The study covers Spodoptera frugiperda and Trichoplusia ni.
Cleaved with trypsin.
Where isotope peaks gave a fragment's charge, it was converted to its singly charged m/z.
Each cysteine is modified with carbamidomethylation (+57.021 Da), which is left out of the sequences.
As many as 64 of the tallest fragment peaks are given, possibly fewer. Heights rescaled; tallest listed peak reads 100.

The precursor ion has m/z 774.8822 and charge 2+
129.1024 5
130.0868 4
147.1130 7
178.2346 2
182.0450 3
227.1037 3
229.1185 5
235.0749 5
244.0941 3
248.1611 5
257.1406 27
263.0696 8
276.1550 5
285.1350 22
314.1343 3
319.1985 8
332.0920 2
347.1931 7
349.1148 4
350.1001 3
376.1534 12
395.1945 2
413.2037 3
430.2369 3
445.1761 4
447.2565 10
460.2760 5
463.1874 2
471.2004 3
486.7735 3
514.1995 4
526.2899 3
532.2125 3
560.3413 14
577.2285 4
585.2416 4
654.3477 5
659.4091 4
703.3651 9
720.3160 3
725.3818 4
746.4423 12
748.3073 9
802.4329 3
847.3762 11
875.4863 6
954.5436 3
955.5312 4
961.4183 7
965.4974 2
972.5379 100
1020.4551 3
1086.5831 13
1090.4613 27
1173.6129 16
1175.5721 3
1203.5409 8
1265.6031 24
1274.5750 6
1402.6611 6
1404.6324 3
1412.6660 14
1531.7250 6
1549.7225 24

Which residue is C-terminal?
K, that is, lysine.

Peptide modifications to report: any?
Yes. On the peptide: oxidation on M3.

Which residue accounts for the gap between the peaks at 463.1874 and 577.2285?
That is a gap of 114.0411, so it matches asparagine (N) (residue mass 114.0429).

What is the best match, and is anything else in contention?
  LDM[Oxidation]SNPESVLQATK | 0.99

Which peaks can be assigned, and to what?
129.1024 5 y1-H2O+
130.0868 4 y1-NH3+
147.1130 7 y1+
178.2346 2 ?
182.0450 3 ?
227.1037 3 PE internal
229.1185 5 b2+
235.0749 5 M[Oxidation]S internal
244.0941 3 ?
248.1611 5 y2+
257.1406 27 ?
263.0696 8 DM[Oxidation] internal
276.1550 5 ?
285.1350 22 ?
314.1343 3 PES internal
319.1985 8 y3+
332.0920 2 DM[Oxidation]S-H2O internal
347.1931 7 ?
349.1148 4 ?
350.1001 3 DM[Oxidation]S internal
376.1534 12 b3+
395.1945 2 ?
413.2037 3 PESV internal
430.2369 3 ?
445.1761 4 b4-H2O+
447.2565 10 y4+
460.2760 5 ?
463.1874 2 b4+
471.2004 3 ?
486.7735 3 y9++
514.1995 4 ?
526.2899 3 PESVL internal
532.2125 3 ?
560.3413 14 y5+
577.2285 4 b5+
585.2416 4 ?
654.3477 5 PESVLQ internal
659.4091 4 y6+
703.3651 9 ?
720.3160 3 ?
725.3818 4 ?
746.4423 12 y7+
748.3073 9 ?
802.4329 3 ?
847.3762 11 ?
875.4863 6 y8+
954.5436 3 ?
955.5312 4 ?
961.4183 7 ?
965.4974 2 ?
972.5379 100 y9+
1020.4551 3 ?
1086.5831 13 y10+
1090.4613 27 ?
1173.6129 16 y11+
1175.5721 3 ?
1203.5409 8 ?
1265.6031 24 ?
1274.5750 6 ?
1402.6611 6 b13+
1404.6324 3 ?
1412.6660 14 ?
1531.7250 6 ?
1549.7225 24 ?

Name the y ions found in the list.
y1, y2, y3, y4, y5, y6, y7, y8, y9, y10 and y11.

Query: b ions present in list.
b2, b3, b4, b5 and b13.

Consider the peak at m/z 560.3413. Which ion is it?
The identity of the m/z 560.3413 peak is y5+: the last 5 residues (LQATK), charge 1+.